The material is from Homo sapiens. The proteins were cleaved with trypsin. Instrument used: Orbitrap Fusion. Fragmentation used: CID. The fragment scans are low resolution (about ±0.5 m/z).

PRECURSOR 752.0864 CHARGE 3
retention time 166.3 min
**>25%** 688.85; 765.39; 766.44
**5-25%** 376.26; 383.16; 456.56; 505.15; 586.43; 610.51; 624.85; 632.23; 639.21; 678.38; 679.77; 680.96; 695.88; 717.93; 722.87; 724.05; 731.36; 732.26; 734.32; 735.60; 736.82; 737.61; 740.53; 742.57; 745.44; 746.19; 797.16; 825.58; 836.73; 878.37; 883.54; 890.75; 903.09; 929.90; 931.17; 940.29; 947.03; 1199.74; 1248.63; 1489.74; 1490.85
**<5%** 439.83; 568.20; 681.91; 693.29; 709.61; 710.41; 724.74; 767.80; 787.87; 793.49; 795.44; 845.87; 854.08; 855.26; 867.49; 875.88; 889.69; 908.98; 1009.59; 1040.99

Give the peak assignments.
376.26 [y1], 383.16 [y4²⁺], 439.83 [y5²⁺], 505.15 [y2], 568.20 [b11²⁺], 624.85 [b12²⁺], 688.85 [b13²⁺], 736.82 [b14-NH3²⁺ or b14-H2O²⁺], 745.44 [b14²⁺], 765.39 [y4], 766.44 [y4 iso1], 878.37 [y5], 940.29 [b17²⁺], 1248.63 [b12], 1489.74 [b14], 1490.85 [b14 iso1]

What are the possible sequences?
NMGAHAVVLELLQIPYEK[TMT6plex]
Est. probability: 0.99

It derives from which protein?
Inositol 1,4,5-trisphosphate-gated calcium channel ITPR1 (ITPR1, Q14643), residues 1217 to 1234.

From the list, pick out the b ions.
b11, b12, b13, b14 and b17.

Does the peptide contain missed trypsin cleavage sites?
Missed sites: 0.

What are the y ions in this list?
y1, y2, y4 and y5.